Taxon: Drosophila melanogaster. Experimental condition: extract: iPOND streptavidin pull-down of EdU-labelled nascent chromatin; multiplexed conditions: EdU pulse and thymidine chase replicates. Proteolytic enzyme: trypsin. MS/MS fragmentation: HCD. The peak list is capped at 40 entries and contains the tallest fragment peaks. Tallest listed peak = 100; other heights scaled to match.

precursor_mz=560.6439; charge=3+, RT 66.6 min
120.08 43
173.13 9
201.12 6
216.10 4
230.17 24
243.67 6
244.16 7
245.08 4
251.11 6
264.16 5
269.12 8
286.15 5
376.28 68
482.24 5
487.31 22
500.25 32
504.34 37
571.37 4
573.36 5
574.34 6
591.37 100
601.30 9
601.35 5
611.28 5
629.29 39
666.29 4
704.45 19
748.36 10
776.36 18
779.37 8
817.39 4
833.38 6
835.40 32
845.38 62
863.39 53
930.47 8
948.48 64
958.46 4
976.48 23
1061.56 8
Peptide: ERVDEFSLLSQK[+229.1629]
Confidence: secure
Modifications: a TMT 6/10/11-plex tag on K12
Elemental formula: C71[13C]4H123N18[15N]O24
Calculated mass: 1678.9093 Da
Share of listed intensity explained: 92%
Cleavages seen: 9 of 11
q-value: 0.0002
Protein match: HL08109p (Acaa, Q9VL70)
Position in protein: 179-190
Taxon: Drosophila melanogaster
Observed mass: 1678.910 Da
Fragment ions: 120.08 -> imm. F, 173.13 -> int. SL-CO, 201.12 -> int. SL, 216.10 -> int. SQ, 230.17 -> whole tag, 244.16 -> y2-NH3^2, 245.08 -> int. DE, 269.12 -> b2-NH3, 286.15 -> b2, 376.28 -> y1, 482.24 -> b4-H2O, 487.31 -> y2-NH3, 500.25 -> b4, 504.34 -> y2, 573.36 -> y3-H2O, 574.34 -> y3-NH3, 591.37 -> y3, 601.30 -> a5, 611.28 -> b5-H2O, 629.29 -> b5, 704.45 -> y4, 748.36 -> a6, 776.36 -> b6, 835.40 -> a7, 845.38 -> b7-H2O, 863.39 -> b7, 948.48 -> a8, 958.46 -> b8-H2O, 976.48 -> b8